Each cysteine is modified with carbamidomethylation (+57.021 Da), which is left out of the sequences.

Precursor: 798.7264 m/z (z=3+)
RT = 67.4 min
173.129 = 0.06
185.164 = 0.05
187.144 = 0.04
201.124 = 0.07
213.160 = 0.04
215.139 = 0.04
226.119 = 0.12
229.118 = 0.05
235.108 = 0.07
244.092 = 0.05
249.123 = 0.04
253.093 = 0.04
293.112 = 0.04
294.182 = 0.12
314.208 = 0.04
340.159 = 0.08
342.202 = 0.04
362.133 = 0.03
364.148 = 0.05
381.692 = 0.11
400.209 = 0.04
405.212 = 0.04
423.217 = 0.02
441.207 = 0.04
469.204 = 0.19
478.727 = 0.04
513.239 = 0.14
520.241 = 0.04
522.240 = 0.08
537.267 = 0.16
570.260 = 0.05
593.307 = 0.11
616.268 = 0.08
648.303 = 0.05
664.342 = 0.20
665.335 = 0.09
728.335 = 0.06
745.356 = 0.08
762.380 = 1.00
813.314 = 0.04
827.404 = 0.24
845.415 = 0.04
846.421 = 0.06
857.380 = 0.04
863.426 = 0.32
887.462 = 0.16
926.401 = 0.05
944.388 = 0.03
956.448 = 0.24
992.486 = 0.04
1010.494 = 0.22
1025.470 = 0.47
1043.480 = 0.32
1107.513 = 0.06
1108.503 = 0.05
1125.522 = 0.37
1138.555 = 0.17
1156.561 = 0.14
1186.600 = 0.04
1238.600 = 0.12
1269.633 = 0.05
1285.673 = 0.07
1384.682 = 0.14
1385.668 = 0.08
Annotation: SL-CO internal at 173.129 | a2 at 185.164 | SL internal at 201.124 | b2 at 213.160 | PQ internal at 226.119 | LD internal at 229.118 | AY internal at 235.108 | NE internal at 244.092 | FT internal at 249.123 | HD internal at 253.093 | YE internal at 293.112 | y2 at 294.182 | SLL internal at 314.208 | PQN internal at 340.159 | LLD internal at 342.202 | AYE internal at 364.148 | y6²⁺ at 381.692 | y3-H2O at 405.212 | TPQN internal at 441.207 | PQNE internal at 469.204 | b8²⁺ at 478.727 | b9-H2O²⁺ at 513.239 | y4-NH3 at 520.241 | b9²⁺ at 522.240 | y4 at 537.267 | b5 at 593.307 | PQNEF internal at 616.268 | y5-NH3 at 648.303 | b6 at 664.342 | y6-NH3 at 745.356 | y6 at 762.380 | b7 at 827.404 | y7-H2O at 845.415 | y7 at 863.426 | b8 at 956.448 | y8-H2O at 992.486 | y8 at 1010.494 | b9-H2O at 1025.470 | b9 at 1043.480 | y9-H2O at 1107.513 | y9-NH3 at 1108.503 | y9 at 1125.522 | b10-H2O at 1138.555 | b10 at 1156.561 | y10 at 1238.600 | b12 at 1384.682
Putative peptide: VLQHDAYESLLDFTPQNEFK, confident
Calculated monoisotopic mass: 2393.1539 Da
Precursor error: +1.4 ppm
Matched intensity: 86%
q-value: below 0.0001
Precursor neutral mass: 2393.157 Da
Order not shown by the fragments: V1-L2, Q3-D5, P15-Q16, N17-E18, F19-K20

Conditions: The sample was sourced from Drosophila melanogaster. Sample details: material: flight muscle. Digestion enzyme: trypsin. Instrument: Q Exactive HF (fragmentation by HCD).